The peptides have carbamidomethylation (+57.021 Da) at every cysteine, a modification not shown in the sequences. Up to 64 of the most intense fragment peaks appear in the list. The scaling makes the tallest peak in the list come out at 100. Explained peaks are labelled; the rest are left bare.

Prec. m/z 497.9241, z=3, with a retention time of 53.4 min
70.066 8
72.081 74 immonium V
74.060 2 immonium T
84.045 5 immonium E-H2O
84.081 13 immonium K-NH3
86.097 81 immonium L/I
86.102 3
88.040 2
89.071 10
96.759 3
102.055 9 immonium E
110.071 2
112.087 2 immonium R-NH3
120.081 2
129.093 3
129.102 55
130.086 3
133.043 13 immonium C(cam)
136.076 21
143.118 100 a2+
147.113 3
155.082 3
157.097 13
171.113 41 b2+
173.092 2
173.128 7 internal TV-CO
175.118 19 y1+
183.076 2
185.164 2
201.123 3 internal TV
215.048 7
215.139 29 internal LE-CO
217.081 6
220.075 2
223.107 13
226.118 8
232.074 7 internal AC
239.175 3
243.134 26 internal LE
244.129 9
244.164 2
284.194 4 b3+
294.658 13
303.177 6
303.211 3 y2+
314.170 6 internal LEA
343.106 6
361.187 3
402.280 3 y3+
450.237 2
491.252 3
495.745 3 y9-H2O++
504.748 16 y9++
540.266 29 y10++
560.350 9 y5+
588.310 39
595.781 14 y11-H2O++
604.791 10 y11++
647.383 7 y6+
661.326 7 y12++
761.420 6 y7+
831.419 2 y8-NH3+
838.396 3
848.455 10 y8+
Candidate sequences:
- AVLEACSNSGTVKR [confident, 99%]
PTMs: only the fixed ones
Elemental formula: C60H106N20O22S
Calculated mass: 1490.7511 Da
Share of listed intensity explained: 68%
Backbone bonds with an ion: 11 of 13
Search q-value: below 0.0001
Protein match: NAD-dependent epimerase/dehydratase domain-containing protein (TRIADDRAFT_52229, B3RM42)
Residues: 113-126

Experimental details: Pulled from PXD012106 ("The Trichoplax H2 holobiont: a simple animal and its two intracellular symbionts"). Origin (species): Trichoplax sp. H2. Experimental condition: material: whole animals. Digest: trypsin. Instrument = Q Exactive; fragmentation = HCD.